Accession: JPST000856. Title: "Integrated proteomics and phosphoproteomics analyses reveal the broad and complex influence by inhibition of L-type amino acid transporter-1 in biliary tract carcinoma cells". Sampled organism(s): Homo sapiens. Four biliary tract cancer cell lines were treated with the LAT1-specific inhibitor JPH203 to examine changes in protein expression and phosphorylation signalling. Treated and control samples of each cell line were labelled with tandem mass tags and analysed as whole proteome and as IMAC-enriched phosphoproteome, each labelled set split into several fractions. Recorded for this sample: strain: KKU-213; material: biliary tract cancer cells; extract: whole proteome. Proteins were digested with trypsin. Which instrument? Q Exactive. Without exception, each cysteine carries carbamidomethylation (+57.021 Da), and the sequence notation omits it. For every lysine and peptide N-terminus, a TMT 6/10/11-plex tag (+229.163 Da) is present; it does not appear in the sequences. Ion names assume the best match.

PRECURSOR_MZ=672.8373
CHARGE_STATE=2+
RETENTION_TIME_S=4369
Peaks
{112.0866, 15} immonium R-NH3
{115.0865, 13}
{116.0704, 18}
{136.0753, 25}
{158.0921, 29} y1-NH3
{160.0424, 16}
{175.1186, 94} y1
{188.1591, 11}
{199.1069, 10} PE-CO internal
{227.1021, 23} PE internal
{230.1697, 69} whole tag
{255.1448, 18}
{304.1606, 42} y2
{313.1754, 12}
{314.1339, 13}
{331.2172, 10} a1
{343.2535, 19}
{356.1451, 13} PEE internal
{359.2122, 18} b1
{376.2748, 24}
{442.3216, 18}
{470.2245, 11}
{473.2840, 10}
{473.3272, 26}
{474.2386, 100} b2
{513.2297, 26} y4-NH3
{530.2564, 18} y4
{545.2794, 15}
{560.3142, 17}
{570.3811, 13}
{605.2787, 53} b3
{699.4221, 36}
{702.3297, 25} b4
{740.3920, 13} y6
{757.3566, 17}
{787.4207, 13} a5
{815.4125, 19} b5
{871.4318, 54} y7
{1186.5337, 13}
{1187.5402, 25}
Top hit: EDMPLPEER (confidence 99%)
Modified residues: only the fixed ones | Formula: C54[13C]4H94N13[15N]O20S | Precursor error: +0.5 ppm | Intensity explained: 64% | Bond coverage: 7 of 8 | Residues whose order the peaks leave open: P6-E7